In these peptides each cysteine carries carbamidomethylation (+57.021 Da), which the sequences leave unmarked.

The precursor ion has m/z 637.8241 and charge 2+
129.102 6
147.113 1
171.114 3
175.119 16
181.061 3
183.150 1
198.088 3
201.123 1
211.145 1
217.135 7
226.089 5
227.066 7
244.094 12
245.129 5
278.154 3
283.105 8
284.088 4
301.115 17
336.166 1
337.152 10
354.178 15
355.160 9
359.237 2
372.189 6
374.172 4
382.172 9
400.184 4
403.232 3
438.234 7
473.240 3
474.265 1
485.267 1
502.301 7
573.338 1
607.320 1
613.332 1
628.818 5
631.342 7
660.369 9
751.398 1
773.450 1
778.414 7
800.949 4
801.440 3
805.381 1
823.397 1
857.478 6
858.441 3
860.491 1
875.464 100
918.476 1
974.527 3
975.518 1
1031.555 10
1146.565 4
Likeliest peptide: QDGVPFEVLDR
Probability correct: 99%
Formula: C56H87N15O19
Theoretical neutral mass: 1273.6303 Da
Matched intensity: 71%
Bonds covered: 8 of 10
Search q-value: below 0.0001
Source protein: D-amino acid dehydrogenase (dadA, Q579E2)
Organism: Brucella abortus
Matched peaks: 175.119 y1+, 403.232 y3+, 502.301 y4+, 631.342 y5+, 778.414 y6+, 875.464 y7+, 438.234 y7++, 974.527 y8+, 1031.555 y9+, 244.094 b2+, 301.115 b3+, 400.184 b4+, 613.332 y5-H2O+, 858.441 y7-NH3+, 227.066 b2-NH3+, 283.105 b3-H2O+, 284.088 b3-NH3+, 382.172 b4-H2O+, 372.189 a4+, 628.818 p-H2O++, 217.135 internal PF-CO, 245.129 internal PF, 374.172 internal PFE, 473.240 internal VPFE

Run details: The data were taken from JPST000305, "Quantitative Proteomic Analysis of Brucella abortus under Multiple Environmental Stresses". Species sampled: Brucella abortus. Recorded for this sample: strain: 104-M; material: cells. Protein digestion was performed with trypsin. Note that the instrument was Q Exactive.